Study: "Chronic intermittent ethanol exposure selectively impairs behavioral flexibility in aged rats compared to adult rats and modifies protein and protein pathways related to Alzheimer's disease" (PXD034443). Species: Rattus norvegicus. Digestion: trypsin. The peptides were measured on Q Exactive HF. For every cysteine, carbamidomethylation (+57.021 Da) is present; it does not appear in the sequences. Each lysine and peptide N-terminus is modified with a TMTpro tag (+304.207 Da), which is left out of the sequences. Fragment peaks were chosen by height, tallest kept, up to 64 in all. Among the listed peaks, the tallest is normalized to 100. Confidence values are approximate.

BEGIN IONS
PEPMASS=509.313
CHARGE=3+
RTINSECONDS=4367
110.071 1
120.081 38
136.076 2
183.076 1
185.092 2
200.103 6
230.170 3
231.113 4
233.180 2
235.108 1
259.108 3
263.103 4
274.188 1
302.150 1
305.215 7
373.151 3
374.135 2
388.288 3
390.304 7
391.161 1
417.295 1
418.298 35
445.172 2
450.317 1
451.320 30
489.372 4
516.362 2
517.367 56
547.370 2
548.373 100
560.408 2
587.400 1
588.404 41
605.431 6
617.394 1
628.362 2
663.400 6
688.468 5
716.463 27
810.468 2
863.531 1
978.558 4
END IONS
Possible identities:
1) LVAQFDPK: secure
PTMs: only the fixed ones
Theoretical neutral mass: 1524.9161 Da
Matched intensity: 89%
Bonds covered: 7 of 7
Fragment assignments:
451.320,y1
548.373,y2
663.400,y3
810.468,y4
418.298,b1
517.367,b2
588.404,b3
716.463,b4
863.531,b5
978.558,b6
390.304,a1
489.372,a2
560.408,a3
688.468,a4
200.103,AQ internal
235.108,FD-28 internal
263.103,FD internal
391.161,QFD internal
120.081,immonium F
305.215,intact tag